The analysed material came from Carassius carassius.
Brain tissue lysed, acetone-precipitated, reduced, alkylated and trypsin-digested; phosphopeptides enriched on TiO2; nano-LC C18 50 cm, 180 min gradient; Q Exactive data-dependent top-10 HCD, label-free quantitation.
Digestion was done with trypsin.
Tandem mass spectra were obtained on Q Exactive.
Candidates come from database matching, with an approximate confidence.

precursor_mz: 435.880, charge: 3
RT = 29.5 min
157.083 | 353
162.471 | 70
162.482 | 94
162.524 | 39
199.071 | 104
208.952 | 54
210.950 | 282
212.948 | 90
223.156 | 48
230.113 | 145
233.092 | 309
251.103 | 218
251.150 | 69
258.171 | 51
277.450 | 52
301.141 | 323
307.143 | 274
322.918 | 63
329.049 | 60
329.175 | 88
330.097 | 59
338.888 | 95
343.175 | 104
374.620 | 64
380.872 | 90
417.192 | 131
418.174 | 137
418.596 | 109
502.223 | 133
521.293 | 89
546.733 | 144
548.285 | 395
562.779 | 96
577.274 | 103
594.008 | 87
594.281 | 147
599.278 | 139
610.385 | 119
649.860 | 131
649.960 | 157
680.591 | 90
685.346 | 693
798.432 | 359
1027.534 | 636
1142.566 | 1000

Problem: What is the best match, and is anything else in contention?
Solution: YDTQLHIQC[+57.0215]K, probability 0.99

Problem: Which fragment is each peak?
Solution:
y9 1142.566
y5 685.346
y8 1027.534
y4 548.285
y6 798.432
y2 307.143
a2 251.103
internal-TQ 230.113
y3-NH3 418.174
y3-H2O 417.192
y5++ 343.175
y9-H2O++ 562.779
internal-LH 251.150
internal-LH-CO 223.156

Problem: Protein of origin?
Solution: Sodium/potassium-transporting ATPase subunit beta (LOC113113928, A0A6P6QS84, Carassius auratus), residues 311 to 320.

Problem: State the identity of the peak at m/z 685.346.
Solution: That's y5 at m/z 685.346, in other words the last 5 residues (HIQCK), charge 1+.

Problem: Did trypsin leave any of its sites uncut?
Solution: No, none.